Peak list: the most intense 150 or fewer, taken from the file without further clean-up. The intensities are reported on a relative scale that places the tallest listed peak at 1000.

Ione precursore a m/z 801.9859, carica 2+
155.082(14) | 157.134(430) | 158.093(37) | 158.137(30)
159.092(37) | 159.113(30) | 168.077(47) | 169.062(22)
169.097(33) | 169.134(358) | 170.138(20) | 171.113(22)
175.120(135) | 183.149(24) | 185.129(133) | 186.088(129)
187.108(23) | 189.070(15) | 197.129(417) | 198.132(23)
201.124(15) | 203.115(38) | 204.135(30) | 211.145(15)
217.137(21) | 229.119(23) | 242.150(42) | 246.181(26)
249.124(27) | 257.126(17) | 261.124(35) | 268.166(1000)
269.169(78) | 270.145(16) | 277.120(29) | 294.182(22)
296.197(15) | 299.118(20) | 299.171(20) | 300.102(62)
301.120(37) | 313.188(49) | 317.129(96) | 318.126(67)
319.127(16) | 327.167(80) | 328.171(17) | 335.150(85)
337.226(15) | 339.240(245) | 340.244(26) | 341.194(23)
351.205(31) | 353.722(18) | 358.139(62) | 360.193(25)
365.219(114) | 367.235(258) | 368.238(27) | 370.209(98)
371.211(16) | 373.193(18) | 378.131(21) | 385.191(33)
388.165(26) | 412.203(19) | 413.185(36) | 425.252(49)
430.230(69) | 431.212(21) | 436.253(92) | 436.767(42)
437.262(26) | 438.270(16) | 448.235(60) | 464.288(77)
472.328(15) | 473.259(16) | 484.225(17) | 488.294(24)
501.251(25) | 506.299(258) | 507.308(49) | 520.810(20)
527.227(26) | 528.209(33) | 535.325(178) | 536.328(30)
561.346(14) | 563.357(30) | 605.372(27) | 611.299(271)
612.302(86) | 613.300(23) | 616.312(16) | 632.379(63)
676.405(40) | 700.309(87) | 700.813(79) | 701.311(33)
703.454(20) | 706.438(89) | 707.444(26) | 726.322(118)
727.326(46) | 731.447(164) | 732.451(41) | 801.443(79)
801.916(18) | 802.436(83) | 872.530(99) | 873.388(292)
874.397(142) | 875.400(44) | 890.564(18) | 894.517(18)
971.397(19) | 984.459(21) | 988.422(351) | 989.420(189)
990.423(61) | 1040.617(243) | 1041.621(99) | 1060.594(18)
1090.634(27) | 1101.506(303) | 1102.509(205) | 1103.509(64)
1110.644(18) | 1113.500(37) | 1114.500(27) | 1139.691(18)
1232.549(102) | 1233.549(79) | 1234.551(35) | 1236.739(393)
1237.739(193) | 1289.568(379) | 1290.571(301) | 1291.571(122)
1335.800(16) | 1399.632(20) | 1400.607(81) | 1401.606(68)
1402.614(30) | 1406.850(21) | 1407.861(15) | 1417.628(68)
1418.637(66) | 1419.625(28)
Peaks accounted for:
246.181  y(2) +VK
506.299  y(4) +PY
605.372  y(5) +V
676.405  y(6) +A
872.530  y(8) +PV
436.767  y(8)^2
1040.617  y(10) +PA
520.810  y(10)^2
1139.691  y(11) +V
1236.739  y(12) +P
1335.800  y(13) +V
1406.850  y(14) +A
197.129  b(2) +PV
268.166  b(3) +A
367.235  b(4) +V
464.288  b(5) +P
563.357  b(6) +V
731.447  b(8) +PA
169.134  a(2)
339.240  a(4)
703.454  a(8)
294.182  internal-PVP
296.197  internal-VPV
360.193  internal-VPY
365.219  internal-PVPA
436.253  internal-PAPVA
535.325  internal-PAPVAV
170.138  a(2) M+1
198.132  b(2) M+1
269.169  b(3) M+1
340.244  a(4) M+1
368.238  b(4) M+1
536.328  internal-PAPVAV M+1
732.451  b(8) M+1
1041.621  y(10) M+1
1237.739  y(12) M+1
1407.861  y(14) M+1
Putative IDs:
* PVAVPVPAPVAVPYVK - 99%
Mods: none
Calculated monoisotopic mass: 1601.9545 Da
Precursor mass error: +1.7 ppm
Bonds covered: 10 of 15
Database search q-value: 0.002
Observed mass: 1601.957 Da
Order not shown by the fragments: P1-V2, P7-A8, P9-V10, P13-Y14, V15-K16

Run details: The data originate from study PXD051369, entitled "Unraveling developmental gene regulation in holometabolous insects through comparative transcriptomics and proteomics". The sample originates from Bombyx mori. Experimental condition: material: whole animal; time: pupa, day 3 post-pupation; stage: pupa. Proteins were cut into peptides with trypsin. The measurements used Orbitrap Exploris 480 as the mass spectrometer and HCD for fragmentation.